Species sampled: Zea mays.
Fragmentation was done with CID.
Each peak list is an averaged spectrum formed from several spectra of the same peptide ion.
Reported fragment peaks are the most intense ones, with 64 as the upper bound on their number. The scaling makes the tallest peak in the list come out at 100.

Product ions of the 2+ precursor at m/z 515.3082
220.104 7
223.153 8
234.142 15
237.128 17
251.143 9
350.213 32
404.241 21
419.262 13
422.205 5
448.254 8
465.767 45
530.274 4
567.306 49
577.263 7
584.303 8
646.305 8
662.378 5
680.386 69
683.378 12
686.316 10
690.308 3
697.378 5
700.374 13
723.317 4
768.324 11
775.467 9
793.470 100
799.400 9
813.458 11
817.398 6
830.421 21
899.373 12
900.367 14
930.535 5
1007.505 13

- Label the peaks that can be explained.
  y2 +SK 234.14; y4 +GL 404.24; y5 +Y 567.31; y6 +I 680.39; y7 +I 793.47; y8 +H 930.54; y8^2 465.77; b2 +VH 237.13; b3 +I 350.21; b6 +IYG 683.38; y6-18 662.38; y7-18 775.47; int. HI-28 223.15; int. HI 251.14

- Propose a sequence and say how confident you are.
  VHIIYGLSK
Confidence: very strong, 99%

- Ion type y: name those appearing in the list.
  y2, y4, y5, y6, y7 and y8.